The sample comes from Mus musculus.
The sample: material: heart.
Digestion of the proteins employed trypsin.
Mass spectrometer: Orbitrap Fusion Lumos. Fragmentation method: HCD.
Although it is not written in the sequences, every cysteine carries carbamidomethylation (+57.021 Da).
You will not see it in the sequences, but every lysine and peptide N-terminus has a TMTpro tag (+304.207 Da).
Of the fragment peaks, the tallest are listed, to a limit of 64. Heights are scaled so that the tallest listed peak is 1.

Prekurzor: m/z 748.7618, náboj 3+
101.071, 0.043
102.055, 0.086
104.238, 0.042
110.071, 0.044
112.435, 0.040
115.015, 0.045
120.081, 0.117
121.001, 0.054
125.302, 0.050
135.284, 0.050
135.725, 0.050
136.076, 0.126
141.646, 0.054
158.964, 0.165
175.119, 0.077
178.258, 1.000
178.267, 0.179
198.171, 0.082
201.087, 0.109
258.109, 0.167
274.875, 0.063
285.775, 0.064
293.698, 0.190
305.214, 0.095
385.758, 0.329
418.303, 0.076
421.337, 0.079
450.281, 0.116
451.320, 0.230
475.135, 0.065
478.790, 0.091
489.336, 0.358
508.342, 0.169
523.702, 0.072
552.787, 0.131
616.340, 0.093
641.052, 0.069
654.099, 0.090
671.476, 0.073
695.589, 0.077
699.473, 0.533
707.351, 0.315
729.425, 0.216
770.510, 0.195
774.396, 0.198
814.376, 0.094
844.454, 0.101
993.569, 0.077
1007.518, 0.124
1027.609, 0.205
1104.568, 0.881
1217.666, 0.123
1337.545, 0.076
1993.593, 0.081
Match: IAPLAEGALPYN[Deamidated]LAELQR
P(correct): 99%
Elemental formula: C96[13C]7H167N23[15N]2O30
Calculated monoisotopic mass: 2243.2486 Da
Precursor mass error: +6.7 ppm
Explained intensity: 43%
Source protein: Electrogenic aspartate/glutamate antiporter SLC25A12, mitochondrial (Slc25a12, Q8BH59)
Location: 292-309
Observed mass: 2243.264 Da
Fragment assignments: 1104.568 (y9+) | 699.473 (b4+) | 489.336 (b2+) | 729.425 (y6+) | 1027.609 (b8+) | 770.510 (b5+) | 258.109 (internal AEG) | 552.787 (y9++) | 136.076 (Y immonium) | 1007.518 (y8+) | 844.454 (y7+) | 305.214 (cleaved tag) | 616.340 (y5+) | 102.055 (E immonium) | 175.119 (y1+) | 418.303 (b1+) | 671.476 (a4+) | 101.071 (Q immonium)